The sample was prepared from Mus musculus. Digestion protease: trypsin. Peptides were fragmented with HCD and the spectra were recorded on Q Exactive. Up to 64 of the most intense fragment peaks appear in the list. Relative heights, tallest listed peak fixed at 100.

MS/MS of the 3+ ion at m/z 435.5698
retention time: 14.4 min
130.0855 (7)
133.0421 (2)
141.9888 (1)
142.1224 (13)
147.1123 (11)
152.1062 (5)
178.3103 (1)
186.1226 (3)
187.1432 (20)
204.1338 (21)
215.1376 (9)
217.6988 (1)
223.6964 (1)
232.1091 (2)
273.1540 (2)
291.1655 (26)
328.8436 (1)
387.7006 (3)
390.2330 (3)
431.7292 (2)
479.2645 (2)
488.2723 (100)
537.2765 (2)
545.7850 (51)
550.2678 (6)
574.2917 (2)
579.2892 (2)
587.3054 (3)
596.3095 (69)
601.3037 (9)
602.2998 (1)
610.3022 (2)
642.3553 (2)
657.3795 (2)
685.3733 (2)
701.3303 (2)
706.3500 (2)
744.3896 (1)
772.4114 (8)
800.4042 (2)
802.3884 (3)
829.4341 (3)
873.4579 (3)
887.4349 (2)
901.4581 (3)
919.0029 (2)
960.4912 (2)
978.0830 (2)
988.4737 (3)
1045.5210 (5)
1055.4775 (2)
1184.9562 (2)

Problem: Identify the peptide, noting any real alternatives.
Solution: LTDLRGVC[+57.0215]VSGK
P(correct): 0.99

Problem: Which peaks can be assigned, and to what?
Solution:
m/z 130.0855: y1-NH3
m/z 133.0421: immonium C(cam)
m/z 147.1123: y1
m/z 186.1226: y2-H2O
m/z 187.1432: a2
m/z 204.1338: y2
m/z 215.1376: b2
m/z 273.1540: y3-H2O
m/z 291.1655: y3
m/z 390.2330: y4
m/z 431.7292: y8++
m/z 479.2645: y9-H2O++
m/z 488.2723: y9++
m/z 537.2765: y10-NH3++
m/z 545.7850: y10++
m/z 550.2678: y5
m/z 587.3054: y11-H2O++
m/z 596.3095: y11++
m/z 706.3500: y7